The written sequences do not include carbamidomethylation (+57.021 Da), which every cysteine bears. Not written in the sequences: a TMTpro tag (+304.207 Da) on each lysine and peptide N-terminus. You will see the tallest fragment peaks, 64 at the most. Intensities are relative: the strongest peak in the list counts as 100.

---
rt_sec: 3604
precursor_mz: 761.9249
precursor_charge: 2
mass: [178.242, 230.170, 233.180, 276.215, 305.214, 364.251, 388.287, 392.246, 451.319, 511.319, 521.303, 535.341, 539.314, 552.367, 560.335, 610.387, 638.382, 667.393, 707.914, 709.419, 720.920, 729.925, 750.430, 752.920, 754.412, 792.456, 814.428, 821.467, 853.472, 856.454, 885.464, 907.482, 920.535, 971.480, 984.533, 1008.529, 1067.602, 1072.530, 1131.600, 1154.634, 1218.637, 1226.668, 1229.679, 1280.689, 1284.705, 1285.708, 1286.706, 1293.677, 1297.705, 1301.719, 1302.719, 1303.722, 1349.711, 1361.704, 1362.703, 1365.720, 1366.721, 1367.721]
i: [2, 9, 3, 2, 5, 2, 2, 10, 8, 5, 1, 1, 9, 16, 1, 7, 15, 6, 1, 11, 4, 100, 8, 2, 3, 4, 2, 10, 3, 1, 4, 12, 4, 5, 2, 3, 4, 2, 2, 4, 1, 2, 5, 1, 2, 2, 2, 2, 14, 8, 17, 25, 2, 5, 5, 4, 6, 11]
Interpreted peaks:
451.319  y1
552.367  y2
667.393  y3
814.428  y4
885.464  y5
984.533  y6
1131.600  y7
392.246  b1
539.314  b2
638.382  b3
709.419  b4
856.454  b5
971.480  b6
1072.530  b7
535.341  y2-NH3
750.430  y4-CH4SO
821.467  y5-CH4SO
920.535  y6-CH4SO
1067.602  y7-CH4SO
521.303  b2-H2O
792.456  b5-CH4SO
907.482  b6-CH4SO
1008.529  b7-CH4SO
364.251  a1
511.319  a2
610.387  a3
729.925  precursor-CH4SO 2+
752.920  precursor-H2O 2+
305.214  tag ion
Top hit: SFVAM[Oxidation]DTK
Reliability: 99%
Not ruled out: none
Modified residues: oxidation on M5
Monoisotopic mass: 1521.8358 Da
Precursor mass error: -0.4 ppm
Explained intensity: 64%
Backbone bonds with an ion: 7 of 7
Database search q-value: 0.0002
Protein: von Willebrand factor A domain-containing protein 8 (VWA8, A3KMH1)
Neutral mass: 1521.835 Da

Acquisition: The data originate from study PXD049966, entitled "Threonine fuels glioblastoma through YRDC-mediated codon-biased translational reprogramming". Sample source (organism): Homo sapiens. Sample conditions: strain: GSC456; material: glioblastoma stem cells; health: glioblastoma; fraction: 04. For digestion, trypsin was used. Spectra were recorded on Orbitrap Fusion Lumos using HCD fragmentation.